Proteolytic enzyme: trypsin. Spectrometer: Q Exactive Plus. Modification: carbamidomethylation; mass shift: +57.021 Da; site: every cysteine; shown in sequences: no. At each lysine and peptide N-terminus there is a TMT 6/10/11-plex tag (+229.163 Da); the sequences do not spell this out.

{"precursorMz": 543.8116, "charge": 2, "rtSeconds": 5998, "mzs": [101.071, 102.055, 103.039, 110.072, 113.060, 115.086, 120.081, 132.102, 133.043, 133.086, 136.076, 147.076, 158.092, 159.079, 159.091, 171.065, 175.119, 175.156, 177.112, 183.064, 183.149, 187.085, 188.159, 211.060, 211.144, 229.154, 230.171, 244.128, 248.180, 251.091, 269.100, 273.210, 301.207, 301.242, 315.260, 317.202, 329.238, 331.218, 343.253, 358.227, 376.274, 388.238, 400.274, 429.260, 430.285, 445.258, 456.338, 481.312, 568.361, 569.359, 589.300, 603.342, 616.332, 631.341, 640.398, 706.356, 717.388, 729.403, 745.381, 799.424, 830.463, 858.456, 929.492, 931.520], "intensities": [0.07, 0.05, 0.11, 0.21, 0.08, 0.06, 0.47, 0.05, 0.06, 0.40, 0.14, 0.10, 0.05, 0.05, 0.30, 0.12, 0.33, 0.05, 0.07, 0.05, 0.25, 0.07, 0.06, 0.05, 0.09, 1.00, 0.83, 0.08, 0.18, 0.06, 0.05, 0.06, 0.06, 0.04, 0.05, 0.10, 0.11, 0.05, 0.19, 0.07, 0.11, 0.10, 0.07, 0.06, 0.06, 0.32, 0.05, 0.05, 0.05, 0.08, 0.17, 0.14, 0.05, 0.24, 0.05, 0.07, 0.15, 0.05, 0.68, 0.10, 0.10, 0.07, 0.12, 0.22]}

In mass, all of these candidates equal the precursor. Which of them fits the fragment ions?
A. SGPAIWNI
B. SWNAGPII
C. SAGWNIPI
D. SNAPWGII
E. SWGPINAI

Which one? C, SAGWNIPI. Matched ions (b and y): 2 for A, 3 for B, 8 for C, 2 for D and 2 for E.

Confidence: 99%
Ions assigned: y1 132.102; imm. W 159.091; y2-H2O 211.144; y2 229.154; cleaved tag 230.171; b1 317.202; b2 388.238; b3 445.258; a4 603.342; b4 631.341; a5 717.388; b5 745.381; b6 858.456